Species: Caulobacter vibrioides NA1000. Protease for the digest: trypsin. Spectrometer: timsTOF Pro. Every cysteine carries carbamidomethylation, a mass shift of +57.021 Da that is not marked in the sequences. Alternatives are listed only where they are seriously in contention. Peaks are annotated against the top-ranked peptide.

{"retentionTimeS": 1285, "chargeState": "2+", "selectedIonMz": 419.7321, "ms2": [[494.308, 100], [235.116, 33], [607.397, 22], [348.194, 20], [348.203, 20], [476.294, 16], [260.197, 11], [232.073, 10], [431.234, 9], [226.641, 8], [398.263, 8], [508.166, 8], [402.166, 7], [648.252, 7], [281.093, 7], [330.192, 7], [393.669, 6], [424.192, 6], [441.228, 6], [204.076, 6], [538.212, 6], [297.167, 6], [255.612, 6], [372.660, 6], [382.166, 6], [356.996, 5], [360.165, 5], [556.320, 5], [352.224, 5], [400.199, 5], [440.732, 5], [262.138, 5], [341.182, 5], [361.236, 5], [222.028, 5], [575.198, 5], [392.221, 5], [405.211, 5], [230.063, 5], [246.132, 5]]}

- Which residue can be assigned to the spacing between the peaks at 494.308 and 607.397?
  For a gap of 113.089, the match is leucine or isoleucine (L/I), with residue mass 113.084.

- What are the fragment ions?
  494.308 = y4, 607.397 = y5, 348.203 = int(IPH), 476.294 = y4-H2O, 260.197 = y2, 232.073 = b2, 204.076 = a2

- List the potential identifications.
  1. ACIPHLK	probable

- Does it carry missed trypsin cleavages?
  Missed sites: 0.

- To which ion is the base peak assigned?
  m/z 494.308, ion y4, the last 4 residues (PHLK), charge 1+.